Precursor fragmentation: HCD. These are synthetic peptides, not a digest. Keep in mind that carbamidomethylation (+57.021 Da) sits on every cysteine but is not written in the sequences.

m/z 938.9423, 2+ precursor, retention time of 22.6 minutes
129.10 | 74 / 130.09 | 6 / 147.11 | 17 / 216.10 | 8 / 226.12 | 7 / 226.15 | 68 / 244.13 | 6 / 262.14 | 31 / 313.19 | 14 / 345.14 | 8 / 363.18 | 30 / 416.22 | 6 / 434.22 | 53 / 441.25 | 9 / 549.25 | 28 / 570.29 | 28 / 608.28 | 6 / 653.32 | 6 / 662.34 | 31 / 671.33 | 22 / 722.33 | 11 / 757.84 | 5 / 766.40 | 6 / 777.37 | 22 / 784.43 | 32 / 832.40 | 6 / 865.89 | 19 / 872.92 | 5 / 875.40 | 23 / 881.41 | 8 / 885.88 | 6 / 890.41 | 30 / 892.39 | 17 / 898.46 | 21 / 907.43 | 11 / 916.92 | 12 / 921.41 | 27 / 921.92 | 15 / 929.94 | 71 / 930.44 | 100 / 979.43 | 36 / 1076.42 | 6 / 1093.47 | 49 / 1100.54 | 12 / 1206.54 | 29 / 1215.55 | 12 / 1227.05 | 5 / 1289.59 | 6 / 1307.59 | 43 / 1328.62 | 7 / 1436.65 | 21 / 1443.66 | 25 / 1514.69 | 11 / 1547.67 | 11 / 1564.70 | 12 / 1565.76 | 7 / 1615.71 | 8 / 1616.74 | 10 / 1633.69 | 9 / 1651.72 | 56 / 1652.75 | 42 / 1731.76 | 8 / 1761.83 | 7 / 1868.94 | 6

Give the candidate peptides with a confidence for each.
PKSQETLNSDDLDATDK, probability 99%

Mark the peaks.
{"129.10": "y(1)-H2O", "130.09": "y(1)-NH3", "147.11": "y(1)", "216.10": "SQ internal", "226.15": "b(2)", "244.13": "y(2)-H2O", "262.14": "y(2)", "313.19": "b(3)", "345.14": "SQE internal", "363.18": "y(3)", "416.22": "y(4)-H2O", "434.22": "y(4)", "441.25": "b(4)", "549.25": "y(5)", "570.29": "b(5)", "608.28": "b(11)²⁺", "653.32": "b(6)-H2O", "662.34": "y(6)", "671.33": "b(6)", "722.33": "b(13)²⁺", "757.84": "b(14)²⁺", "766.40": "b(7)-H2O", "777.37": "y(7)", "784.43": "b(7)", "865.89": "b(16)²⁺", "881.41": "y(16)-H2O²⁺", "890.41": "y(16)²⁺", "892.39": "y(8)", "898.46": "b(8)", "929.94": "p-H2O²⁺", "930.44": "p-NH3²⁺", "979.43": "y(9)", "1076.42": "y(10)-NH3", "1093.47": "y(10)", "1100.54": "b(10)", "1206.54": "y(11)", "1215.55": "b(11)", "1289.59": "y(12)-H2O", "1307.59": "y(12)", "1328.62": "b(12)", "1436.65": "y(13)", "1443.66": "b(13)", "1514.69": "b(14)", "1547.67": "y(14)-NH3", "1564.70": "y(14)", "1633.69": "y(15)-H2O", "1651.72": "y(15)", "1761.83": "y(16)-H2O"}

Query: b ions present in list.
b2, b3, b4, b5, b6, b7, b8, b10, b11, b12, b13, b14 and b16.